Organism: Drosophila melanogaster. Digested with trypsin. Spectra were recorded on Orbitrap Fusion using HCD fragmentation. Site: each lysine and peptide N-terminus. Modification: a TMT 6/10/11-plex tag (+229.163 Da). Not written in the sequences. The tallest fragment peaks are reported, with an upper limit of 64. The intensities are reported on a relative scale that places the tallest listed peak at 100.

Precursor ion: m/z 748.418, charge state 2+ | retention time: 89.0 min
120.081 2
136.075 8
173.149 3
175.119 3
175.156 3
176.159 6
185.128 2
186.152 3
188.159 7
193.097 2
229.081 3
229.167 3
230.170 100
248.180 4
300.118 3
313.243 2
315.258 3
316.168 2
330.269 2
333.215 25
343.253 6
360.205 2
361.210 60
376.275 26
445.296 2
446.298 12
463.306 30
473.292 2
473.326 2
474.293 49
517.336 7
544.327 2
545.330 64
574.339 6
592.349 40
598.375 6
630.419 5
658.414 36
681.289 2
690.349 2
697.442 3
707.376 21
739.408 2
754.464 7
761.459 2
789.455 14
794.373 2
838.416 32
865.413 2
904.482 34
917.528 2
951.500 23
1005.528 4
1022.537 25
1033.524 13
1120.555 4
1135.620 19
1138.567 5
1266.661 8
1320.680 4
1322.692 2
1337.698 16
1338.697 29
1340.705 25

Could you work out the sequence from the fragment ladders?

Taking the precursor at m/z 748.418 with its charge of 2+, we get a neutral mass of 1494.821 Da.

y series (read from the C-terminus; start 19.018, water plus a proton):
y1 376.275: +357.257 = K(+229.16)
y2 463.306: +87.031 = S
y3 592.349: +129.043 = E
y4 707.376: +115.027 = D
y5 838.416: +131.040 = M
y6 951.500: +113.084 = L/I
y7 1022.537: +71.037 = A
y8 1135.620: +113.083 = L/I
From the end of the y ladder to the whole peptide (MH+): 360.21 = M with the terminal +229.16

Start at 1.007 (a proton) and follow the b series from the N-terminus:
b1 361.210: +360.203 = M with the terminal +229.16
b2 474.293: +113.083 = L/I
b3 545.330: +71.037 = A
b4 658.414: +113.084 = L/I
b5 789.455: +131.041 = M
b6 904.482: +115.027 = D
b7 1033.524: +129.042 = E
b8 1120.555: +87.031 = S
From the last b ion to the whole peptide (MH+ - H2O): 357.26 = K(+229.16)

So the match is MLALMDESK, and its mass works out to 1494.819 Da. The mass differences alone cannot distinguish L from I.

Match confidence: near certain
Peak annotations: 185.13 = internal LA; 230.17 = tag ion; 316.17 = internal ALM; 333.22 = a1; 361.21 = b1; 376.28 = y1; 445.30 = y2-H2O; 446.30 = a2; 463.31 = y2; 474.29 = b2; 517.34 = a3; 545.33 = b3; 574.34 = y3-H2O; 592.35 = y3; 630.42 = a4; 658.41 = b4; 690.35 = y4-NH3; 707.38 = y4; 739.41 = p-H2O 2+; 761.46 = a5; 789.46 = b5; 838.42 = y5; 904.48 = b6; 951.50 = y6; 1005.53 = a7; 1022.54 = y7; 1033.52 = b7; 1120.56 = b8; 1135.62 = y8